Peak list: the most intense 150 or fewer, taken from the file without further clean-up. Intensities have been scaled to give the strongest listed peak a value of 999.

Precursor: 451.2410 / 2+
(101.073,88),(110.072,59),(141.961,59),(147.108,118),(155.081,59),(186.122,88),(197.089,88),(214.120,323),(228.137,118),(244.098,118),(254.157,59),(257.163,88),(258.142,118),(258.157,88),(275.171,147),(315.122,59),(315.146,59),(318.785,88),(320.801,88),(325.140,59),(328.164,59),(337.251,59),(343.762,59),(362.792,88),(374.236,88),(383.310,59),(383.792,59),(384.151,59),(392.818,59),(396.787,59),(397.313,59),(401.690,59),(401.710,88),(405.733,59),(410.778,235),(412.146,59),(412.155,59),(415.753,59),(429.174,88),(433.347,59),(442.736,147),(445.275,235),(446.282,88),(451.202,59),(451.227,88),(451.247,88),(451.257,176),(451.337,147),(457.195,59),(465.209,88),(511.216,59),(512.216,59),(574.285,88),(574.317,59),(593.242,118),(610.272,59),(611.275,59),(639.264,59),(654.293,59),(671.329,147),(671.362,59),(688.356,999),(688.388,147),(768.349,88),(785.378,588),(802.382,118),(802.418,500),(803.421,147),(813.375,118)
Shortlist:
#1 VNNEAVQK (confidence 0.99)
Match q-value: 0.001
Assignments: 147.108 is y1; 275.171 is y2; 374.236 is y3; 445.275 is y4; 574.317 is y5; 688.356 is y6; 802.418 is y7; 401.710 is y7++; 214.120 is b2; 328.164 is b3; 457.195 is b4; 257.163 is y2-H2O; 258.142 is y2-NH3; 671.329 is y6-NH3; 785.378 is y7-NH3; 197.089 is b2-NH3; 511.216 is b5-NH3; 610.272 is b6-NH3; 186.122 is a2; 442.736 is precursor-NH3++; 228.137 is internal VQ; 429.174 is internal NNEA; 101.073 is immonium Q; 446.282 is y4 13C; 803.421 is y7 13C

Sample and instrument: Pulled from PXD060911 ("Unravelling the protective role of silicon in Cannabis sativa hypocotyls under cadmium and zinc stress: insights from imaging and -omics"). Taxonomy: Cannabis sativa. Sample details: material: hypocotyl; treatment: control. The proteins were cleaved with trypsin. How were the spectra acquired? On TripleTOF 6600, using CID.